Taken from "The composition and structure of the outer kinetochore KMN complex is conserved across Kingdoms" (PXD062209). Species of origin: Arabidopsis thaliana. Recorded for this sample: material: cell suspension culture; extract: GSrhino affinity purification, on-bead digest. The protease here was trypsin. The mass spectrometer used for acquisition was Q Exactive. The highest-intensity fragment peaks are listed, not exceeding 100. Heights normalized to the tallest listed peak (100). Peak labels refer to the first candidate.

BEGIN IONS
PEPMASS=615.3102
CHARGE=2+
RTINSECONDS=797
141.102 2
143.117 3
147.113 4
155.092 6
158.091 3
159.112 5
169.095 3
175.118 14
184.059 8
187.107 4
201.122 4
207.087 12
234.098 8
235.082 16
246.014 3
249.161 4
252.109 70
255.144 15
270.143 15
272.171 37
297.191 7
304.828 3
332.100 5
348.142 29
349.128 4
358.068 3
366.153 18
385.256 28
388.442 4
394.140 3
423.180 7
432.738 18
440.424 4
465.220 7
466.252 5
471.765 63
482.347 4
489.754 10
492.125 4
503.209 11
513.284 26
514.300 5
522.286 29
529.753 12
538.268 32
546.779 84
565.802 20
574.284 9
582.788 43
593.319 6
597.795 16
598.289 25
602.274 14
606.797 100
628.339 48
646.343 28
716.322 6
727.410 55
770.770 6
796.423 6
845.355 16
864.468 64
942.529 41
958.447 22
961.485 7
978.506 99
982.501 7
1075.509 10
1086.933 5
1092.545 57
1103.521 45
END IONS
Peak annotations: {"y1 +R": 175.118, "y2 +P": 272.171, "y3 +I": 385.256, "y4 +E": 514.300, "y5 +N": 628.339, "y6 +V": 727.410, "y7 +H": 864.468, "y7^2": 432.738, "y8 +N": 978.506, "y8^2": 489.754, "y9 +N": 1092.545, "y9^2": 546.779, "b2 +HN": 252.109, "b3 +N": 366.153, "b4 +H": 503.209, "b5 +V": 602.274, "b6 +N": 716.322, "b7 +E": 845.355, "b7^2": 423.180, "b8 +I": 958.447, "y1-NH3": 158.091, "y2-NH3": 255.144, "y8-NH3": 961.485, "y9-NH3": 1075.509, "y9-NH3^2": 538.268, "b2-H2O": 234.098, "b2-NH3": 235.082, "b3-H2O": 348.142, "b3-NH3": 349.128, "a5": 574.284, "precursor-NH3^2": 606.797, "internal NNHV": 465.220}
Rank 1: HNNHVNEIPR
Confidence: 0.99
Formula: C51H80N20O16
Theoretical neutral mass: 1228.6061 Da
Precursor mass error: -0.2 ppm
Precursor neutral mass: 1228.606 Da
Stretches of unproven order: none